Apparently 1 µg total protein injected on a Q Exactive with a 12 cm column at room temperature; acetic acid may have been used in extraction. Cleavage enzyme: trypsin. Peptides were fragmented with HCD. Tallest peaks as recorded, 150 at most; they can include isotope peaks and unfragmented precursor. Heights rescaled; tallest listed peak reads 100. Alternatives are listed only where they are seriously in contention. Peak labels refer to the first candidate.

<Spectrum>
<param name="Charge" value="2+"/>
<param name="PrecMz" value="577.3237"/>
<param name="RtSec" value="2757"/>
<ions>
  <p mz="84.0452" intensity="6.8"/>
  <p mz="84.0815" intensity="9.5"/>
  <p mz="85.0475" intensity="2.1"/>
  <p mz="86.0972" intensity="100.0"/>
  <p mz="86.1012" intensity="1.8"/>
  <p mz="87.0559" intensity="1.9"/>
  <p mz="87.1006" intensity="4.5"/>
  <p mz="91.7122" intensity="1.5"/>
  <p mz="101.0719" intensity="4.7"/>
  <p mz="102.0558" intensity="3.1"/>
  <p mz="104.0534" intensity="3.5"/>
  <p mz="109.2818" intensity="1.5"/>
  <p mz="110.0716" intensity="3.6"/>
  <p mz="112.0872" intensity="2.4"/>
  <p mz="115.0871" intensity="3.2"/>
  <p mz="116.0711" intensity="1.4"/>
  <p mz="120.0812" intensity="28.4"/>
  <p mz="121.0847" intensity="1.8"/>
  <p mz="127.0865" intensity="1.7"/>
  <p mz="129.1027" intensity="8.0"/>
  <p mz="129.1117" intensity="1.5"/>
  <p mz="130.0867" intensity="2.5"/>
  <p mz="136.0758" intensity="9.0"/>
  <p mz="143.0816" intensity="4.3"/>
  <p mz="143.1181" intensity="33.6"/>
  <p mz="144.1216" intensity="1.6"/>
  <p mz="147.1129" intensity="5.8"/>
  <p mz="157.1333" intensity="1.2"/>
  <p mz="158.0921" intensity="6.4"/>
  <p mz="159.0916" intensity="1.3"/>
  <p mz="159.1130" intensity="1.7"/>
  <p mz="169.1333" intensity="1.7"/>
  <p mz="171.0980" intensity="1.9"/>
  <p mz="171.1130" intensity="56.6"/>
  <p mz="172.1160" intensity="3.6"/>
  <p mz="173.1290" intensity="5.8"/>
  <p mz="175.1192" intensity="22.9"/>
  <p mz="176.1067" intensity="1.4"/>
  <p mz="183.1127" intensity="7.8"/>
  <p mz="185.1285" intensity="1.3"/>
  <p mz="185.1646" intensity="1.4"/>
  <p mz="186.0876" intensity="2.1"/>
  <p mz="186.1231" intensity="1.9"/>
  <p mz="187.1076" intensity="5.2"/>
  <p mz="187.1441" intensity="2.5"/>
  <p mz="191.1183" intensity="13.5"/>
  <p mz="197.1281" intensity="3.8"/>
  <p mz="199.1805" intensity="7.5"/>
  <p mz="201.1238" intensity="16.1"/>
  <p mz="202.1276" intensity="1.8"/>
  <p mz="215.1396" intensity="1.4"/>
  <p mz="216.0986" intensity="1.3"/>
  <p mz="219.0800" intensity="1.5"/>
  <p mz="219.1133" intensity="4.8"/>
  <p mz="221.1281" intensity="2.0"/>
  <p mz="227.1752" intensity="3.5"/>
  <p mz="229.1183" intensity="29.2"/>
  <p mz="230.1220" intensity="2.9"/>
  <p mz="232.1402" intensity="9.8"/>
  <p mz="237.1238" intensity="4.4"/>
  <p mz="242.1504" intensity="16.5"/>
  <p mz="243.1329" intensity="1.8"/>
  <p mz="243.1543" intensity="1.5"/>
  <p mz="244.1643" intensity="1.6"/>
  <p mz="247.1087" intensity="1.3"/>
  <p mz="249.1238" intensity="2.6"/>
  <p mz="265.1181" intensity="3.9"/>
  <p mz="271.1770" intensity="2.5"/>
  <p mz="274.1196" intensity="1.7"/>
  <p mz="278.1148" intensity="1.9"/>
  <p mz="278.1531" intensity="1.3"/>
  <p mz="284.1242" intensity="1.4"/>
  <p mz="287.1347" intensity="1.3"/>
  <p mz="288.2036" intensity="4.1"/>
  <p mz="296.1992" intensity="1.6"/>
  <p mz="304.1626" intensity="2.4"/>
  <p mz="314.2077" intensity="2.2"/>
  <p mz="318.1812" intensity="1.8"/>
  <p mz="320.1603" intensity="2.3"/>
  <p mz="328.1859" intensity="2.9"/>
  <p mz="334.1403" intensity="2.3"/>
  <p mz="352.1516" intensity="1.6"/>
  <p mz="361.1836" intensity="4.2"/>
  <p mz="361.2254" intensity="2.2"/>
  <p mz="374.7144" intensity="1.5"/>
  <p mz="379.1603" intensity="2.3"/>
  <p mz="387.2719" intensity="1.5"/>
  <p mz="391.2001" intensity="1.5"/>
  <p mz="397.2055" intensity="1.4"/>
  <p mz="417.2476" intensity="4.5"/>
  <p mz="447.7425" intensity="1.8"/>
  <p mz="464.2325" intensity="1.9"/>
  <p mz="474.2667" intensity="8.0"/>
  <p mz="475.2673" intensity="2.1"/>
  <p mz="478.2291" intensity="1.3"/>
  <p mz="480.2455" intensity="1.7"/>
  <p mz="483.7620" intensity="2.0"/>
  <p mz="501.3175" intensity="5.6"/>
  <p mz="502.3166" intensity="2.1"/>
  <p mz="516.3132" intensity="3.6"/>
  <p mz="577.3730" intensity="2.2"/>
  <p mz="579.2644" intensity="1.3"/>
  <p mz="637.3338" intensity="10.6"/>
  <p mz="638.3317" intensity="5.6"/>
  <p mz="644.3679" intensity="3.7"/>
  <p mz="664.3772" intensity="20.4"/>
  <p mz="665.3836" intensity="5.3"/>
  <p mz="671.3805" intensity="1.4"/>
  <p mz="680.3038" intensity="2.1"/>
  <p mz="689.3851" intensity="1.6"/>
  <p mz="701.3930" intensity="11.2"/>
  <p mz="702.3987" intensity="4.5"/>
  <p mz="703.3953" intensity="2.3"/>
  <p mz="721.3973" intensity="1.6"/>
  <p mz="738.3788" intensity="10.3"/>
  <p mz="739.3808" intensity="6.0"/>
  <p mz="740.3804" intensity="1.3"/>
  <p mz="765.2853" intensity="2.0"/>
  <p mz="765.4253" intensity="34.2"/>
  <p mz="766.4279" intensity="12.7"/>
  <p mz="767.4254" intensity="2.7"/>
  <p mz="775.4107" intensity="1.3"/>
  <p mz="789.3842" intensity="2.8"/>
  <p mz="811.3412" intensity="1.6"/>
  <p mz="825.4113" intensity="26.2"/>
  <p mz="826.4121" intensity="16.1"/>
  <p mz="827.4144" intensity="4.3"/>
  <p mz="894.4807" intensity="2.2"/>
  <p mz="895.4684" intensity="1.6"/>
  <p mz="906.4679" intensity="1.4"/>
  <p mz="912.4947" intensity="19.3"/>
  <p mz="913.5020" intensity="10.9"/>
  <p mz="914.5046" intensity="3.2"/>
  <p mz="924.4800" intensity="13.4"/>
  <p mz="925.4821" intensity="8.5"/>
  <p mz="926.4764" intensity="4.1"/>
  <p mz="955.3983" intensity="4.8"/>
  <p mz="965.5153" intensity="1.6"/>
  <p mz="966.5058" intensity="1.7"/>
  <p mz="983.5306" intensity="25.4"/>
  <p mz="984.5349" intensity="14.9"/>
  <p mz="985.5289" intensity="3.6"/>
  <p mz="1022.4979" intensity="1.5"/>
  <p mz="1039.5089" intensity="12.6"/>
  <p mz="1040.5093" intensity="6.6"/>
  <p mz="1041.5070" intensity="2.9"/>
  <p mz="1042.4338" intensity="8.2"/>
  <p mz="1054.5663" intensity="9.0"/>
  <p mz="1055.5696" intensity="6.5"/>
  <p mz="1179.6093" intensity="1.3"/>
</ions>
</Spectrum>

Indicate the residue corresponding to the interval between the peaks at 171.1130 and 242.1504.
The gap amounts to 71.0374; the matching residue is alanine (A) at residue mass 71.0371.

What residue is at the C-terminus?
R = arginine.

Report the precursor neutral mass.
Applying (m/z − 1.00728) × 2 yields 1152.633 Da.

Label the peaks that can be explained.
y1 +R	175.1192
y2 +L	288.2036
y3 +V	387.2719
y4 +N	501.3175
y5 +Y	664.3772
y6 +T	765.4253
y7 +F	912.4947
y8 +A	983.5306
y9 +A	1054.5663
b2 +VA	171.1130
b3 +A	242.1504
y1-NH3	158.0921
y2-NH3	271.1770
y7-H2O	894.4807
y7-NH3	895.4684
y7-H2O^2	447.7425
y8-H2O	965.5153
y8-NH3	966.5058
a2	143.1181
int. AA-CO	115.0871
int. AA	143.0816
int. AF-CO	191.1183
int. AF	219.1133
int. FT-CO	221.1281
int. TY-CO	237.1238
int. TY-H2O	247.1087
int. FT	249.1238
int. TY	265.1181
int. YN	278.1148
int. AFT	320.1603
int. TYN	379.1603
int. AAFT	391.2001
int. TYNV	478.2291
imm. L/I	86.0972
imm. N	87.0559
imm. R-NH3	112.0872
imm. F	120.0812
imm. Y	136.0758
imm. L/I isotope	87.1006
imm. F isotope	121.0847
a2 isotope	144.1216
b2 isotope	172.1160
b3 isotope	243.1543
y4 isotope	502.3166
y5 isotope	665.3836
y6 isotope	766.4279
y6 2nd isotope	767.4254
y7 isotope	913.5020
y7 2nd isotope	914.5046
y8 isotope	984.5349
y9 isotope	1055.5696

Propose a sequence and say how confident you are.
* VAAFTYNVLR	0.99